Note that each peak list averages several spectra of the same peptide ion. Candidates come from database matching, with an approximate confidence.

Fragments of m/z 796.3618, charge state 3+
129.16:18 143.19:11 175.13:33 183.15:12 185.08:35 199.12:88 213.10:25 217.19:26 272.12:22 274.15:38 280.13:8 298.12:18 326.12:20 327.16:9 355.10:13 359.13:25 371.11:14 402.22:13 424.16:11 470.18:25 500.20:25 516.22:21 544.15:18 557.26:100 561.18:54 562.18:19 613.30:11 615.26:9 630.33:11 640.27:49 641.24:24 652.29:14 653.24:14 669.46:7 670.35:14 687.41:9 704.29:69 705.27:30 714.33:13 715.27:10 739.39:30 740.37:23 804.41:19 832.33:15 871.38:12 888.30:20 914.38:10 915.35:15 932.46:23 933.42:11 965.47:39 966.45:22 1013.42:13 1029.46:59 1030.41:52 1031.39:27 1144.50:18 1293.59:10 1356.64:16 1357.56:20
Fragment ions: y1+ +R 175.13; y2+ +V 274.15; y4+ +PE 500.20; y5+ +G 557.26; y6+ +M[+15.9949] 704.29; y7++ +V 402.22; y8+ +E 932.46; y9+ +P 1029.46; y10+ +D 1144.50; y11++ +D 630.33; y12+ +P 1356.64; b2+ +VV 199.12; b3+ +V 298.12; b4+ +G 355.10; b5+ +D 470.18; b7+ +PF 714.33; b10++ +N[+0.9840]SD 516.22; y8-H2O+ 914.38; y8-NH3+ 915.35; b3-H2O+ 280.13; b10-H2O+ 1013.42; b12-H2O++ 613.30; y6+ isotope 705.27; y8+ isotope 933.42
Proposed peptide: VVVGDPFN[+0.9840]SDPDDPEVM[+15.9949]GPEVR
Confidence: 0.99
Runners-up: none found
Mods: deamidation on N8 and oxidation on M17
Calculated monoisotopic mass: 2386.0635 Da
Intensity explained: 47%
Backbone bonds with an ion: 16 of 21

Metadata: The specimen is from Zea mays. The data were collected using HCD fragmentation. The fragment scans are low resolution (about ±0.5 m/z).